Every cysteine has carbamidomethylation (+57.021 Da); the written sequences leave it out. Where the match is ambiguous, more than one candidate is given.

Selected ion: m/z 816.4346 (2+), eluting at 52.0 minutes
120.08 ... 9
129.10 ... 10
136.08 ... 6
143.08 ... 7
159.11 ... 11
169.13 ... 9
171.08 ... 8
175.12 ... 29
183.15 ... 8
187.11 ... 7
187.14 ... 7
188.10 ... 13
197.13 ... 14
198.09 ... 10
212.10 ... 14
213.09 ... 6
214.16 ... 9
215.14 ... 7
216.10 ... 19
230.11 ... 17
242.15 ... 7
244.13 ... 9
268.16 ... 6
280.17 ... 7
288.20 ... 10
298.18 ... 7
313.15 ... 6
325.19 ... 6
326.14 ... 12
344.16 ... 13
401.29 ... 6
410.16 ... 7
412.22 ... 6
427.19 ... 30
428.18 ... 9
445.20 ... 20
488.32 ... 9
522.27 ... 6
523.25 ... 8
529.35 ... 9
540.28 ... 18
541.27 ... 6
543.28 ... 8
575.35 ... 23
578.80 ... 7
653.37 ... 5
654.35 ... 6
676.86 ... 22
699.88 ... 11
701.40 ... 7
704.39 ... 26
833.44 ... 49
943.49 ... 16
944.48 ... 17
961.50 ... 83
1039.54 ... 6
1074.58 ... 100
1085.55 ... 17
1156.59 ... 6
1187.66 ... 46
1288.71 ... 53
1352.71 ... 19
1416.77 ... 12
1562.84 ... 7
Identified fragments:
ion	m/z
y1 +R	175.12
y2 +I	288.20
y3 +L	401.29
y4 +S	488.32
y5 +S	575.35
y6 +E	704.39
y7 +E	833.44
y8 +Q	961.50
y9 +L	1074.58
y10 +L	1187.66
y11 +T	1288.71
y12 +Q	1416.77
b2 +NT	216.10
b3 +Q	344.16
b4 +T	445.20
y8-H2O	943.49
y8-NH3	944.48
y12-H2O++	699.88
b2-H2O	198.09
b4-H2O	427.19
b4-NH3	428.18
b5-H2O	540.28
b6-H2O	653.37
b6-NH3	654.35
a2	188.10
int TL-CO	187.14
int TL-H2O	197.13
int TQ-H2O	212.10
int LQ-CO	214.16
int TL	215.14
int TQ	230.11
int LQ	242.15
Suggested sequence: NTQTLLQEESSLIR [high]
Elemental formula: C68H118N20O26 | Monoisotopic mass: 1630.8526 Da | Precursor mass error: +1.2 ppm | Explained intensity: 72% | Bonds covered: 12 of 13 | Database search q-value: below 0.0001 | From protein: methylmalonyl-CoA mutase (mutA, Q0RFZ7) | Residues: 372-385 | Taxon: Frankia alni | Measured neutral mass: 1630.855 Da | Residues the ladder does not order: N1-T2

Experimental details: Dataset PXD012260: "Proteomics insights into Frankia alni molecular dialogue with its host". Species sampled: Frankia alni ACN14a. Sample conditions: strain: ACN14a. For digestion, trypsin was used. For these measurements the instrument was Q Exactive.